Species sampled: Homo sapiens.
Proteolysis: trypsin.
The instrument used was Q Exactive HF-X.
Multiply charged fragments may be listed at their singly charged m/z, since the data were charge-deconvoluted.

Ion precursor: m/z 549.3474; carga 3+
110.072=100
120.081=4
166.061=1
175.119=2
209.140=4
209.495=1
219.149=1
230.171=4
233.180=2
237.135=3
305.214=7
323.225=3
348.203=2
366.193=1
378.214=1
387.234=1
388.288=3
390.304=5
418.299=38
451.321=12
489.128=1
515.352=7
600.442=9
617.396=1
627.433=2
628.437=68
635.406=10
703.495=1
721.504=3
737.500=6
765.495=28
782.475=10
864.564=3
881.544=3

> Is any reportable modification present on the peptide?
Yes, it bears a TMTpro tag on the N-terminus and a TMTpro tag on K9.

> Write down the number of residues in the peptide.
It contains 9 residues.

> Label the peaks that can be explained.
451.321 y1; 635.406 y3; 782.475 y4; 881.544 y5; 418.299 b1; 515.352 b2; 628.437 b3; 765.495 b4; 864.564 b5; 617.396 y3-H2O; 390.304 a1; 600.442 a3; 737.500 a4; 209.140 internal HV-CO; 237.135 internal HV; 348.203 internal PLH; 110.072 imm(H); 120.081 imm(F); 305.214 whole tag

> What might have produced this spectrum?
(+304.21)-IPLHVFSPK(+304.21)
Certainty: confident

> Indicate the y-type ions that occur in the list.
y1, y3, y4 and y5.

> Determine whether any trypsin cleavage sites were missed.
No missed sites.